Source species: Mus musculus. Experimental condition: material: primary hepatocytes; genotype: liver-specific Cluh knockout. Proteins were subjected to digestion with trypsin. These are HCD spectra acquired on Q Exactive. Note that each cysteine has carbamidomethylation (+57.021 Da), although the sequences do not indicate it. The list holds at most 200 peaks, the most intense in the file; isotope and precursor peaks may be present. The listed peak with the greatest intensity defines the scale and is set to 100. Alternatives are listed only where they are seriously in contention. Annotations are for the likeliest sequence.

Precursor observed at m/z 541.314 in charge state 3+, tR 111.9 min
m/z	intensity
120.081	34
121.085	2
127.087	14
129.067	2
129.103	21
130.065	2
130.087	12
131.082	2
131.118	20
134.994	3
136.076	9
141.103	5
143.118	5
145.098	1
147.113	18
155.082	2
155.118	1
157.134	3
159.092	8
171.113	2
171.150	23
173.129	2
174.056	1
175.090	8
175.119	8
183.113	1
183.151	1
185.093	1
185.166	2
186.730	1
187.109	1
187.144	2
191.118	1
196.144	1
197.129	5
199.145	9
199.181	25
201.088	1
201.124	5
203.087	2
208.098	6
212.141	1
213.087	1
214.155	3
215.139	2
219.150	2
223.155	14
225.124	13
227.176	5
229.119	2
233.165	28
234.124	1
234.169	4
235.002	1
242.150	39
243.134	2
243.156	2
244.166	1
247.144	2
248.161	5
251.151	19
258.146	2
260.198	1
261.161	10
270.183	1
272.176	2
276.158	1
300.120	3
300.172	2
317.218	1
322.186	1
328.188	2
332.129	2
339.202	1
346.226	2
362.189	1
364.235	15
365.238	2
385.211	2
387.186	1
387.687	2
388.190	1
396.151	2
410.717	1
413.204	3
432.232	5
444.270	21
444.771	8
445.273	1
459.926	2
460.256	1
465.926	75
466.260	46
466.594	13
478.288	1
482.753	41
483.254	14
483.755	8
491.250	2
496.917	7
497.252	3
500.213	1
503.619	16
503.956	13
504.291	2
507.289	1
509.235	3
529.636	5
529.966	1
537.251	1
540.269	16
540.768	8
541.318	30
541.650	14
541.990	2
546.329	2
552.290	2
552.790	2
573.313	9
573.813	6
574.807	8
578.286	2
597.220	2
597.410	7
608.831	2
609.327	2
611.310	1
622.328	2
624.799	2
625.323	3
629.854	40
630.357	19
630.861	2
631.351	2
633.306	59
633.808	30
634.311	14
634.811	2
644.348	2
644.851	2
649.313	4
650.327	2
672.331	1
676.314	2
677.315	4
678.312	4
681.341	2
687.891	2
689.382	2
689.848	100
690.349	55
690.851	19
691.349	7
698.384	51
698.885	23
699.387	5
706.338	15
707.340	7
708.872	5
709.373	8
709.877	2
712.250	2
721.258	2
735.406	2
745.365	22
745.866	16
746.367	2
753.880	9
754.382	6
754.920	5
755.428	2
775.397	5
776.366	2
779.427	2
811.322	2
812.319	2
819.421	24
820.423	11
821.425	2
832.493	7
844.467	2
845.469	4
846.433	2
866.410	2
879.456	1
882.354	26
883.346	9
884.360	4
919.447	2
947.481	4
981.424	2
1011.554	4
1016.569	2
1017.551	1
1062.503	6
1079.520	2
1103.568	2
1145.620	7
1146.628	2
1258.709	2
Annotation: y(1) +K (147.11) | y(2) +T (248.16) | y(7)^2+ (444.27) | y(8) +E (1016.57) | y(9) +E (1145.62) | y(9)^2+ (573.31) | y(10) +I (1258.71) | y(10)^2+ (629.85) | y(11)^2+ +H (698.38) | y(11)^3+ (465.93) | y(12)^2+ +L (754.92) | y(12)^3+ (503.62) | b(2) +LL (227.18) | b(3) +H (364.24) | b(6) +IEE (735.41) | b(11)^2+ (687.89) | y(1)-H2O (129.10) | y(1)-NH3 (130.09) | y(11)-H2O^2+ (689.38) | b(3)-H2O (346.23) | a(2) (199.18) | precursor^3+ (541.32) | int. HIEE (509.24) | b(3) isotope (365.24) | y(7)^2+ isotope (444.77) | y(7)^2+ 2nd isotope (445.27) | y(11)^3+ isotope (466.26) | y(11)^3+ 2nd isotope (466.59) | y(12)^3+ isotope (503.96) | y(12)^3+ 2nd isotope (504.29) | precursor^3+ isotope (541.65) | precursor^3+ 2nd isotope (541.99) | y(9)^2+ isotope (573.81) | y(10)^2+ isotope (630.36) | y(10)^2+ 2nd isotope (630.86) | y(11)^2+ isotope (698.89) | y(11)^2+ 2nd isotope (699.39) | y(12)^2+ isotope (755.43) | y(9) isotope (1146.63)
Match: LLHIEELRELQTK
Posterior probability: 98%
Formula: C72H124N20O22; Calculated monoisotopic mass: 1620.9199 Da; Backbone bonds with an ion: 8 of 12; Species: Mus musculus; Order not fixed by the main ion series: L7-Q11